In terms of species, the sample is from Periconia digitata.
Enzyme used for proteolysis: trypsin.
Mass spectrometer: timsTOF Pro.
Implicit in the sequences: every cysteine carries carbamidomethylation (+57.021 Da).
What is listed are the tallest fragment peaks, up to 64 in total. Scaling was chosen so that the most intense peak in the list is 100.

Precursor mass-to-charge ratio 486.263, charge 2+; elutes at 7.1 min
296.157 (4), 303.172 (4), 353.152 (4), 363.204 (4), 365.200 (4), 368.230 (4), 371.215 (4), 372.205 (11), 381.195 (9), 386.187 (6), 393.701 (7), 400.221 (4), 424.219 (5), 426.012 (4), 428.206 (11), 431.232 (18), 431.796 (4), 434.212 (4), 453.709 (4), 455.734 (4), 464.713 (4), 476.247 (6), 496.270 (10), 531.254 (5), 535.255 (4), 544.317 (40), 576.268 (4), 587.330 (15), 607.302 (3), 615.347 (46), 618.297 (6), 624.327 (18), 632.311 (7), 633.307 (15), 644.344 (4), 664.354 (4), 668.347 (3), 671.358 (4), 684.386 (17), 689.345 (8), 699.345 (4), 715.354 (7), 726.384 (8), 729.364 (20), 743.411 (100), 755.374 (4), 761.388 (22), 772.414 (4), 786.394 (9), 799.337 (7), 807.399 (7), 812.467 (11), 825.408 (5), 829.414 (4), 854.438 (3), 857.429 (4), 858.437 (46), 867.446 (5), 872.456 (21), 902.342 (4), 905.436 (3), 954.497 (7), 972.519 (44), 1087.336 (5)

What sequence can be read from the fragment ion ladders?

Since the precursor at m/z 486.263 has charge 2+, its neutral mass is 970.511 Da.

y ions in order from the C-terminus, measured from water plus a proton (19.018):
y? 303.172: +284.154 = a gap, perhaps Q + R
y? 431.232: +128.060 = Q
y? 544.317: +113.085 = L/I
y? 615.347: +71.030 = A
y? 743.411: +128.064 = Q
y? 872.456: +129.045 = E
Difference between MH+ and the last y ion: 99.06 = V

That gives VEQALQ[284.154 Da]; these steps do not settle the rest. Any L could be I.

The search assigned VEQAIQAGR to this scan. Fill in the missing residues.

284.154 Da is AGR, whose residues add up to 284.160.
Calculated mass 970.520 Da; observed 970.511 Da.

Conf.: very high, 99%
Interpreted peaks: y3 at 303.172; y7^2+ at 372.205; b4 at 428.206; y4 at 431.232; y5 at 544.317; y6 at 615.347; y7-NH3 at 726.384; y7 at 743.411; y8-H2O at 854.438; y8 at 872.456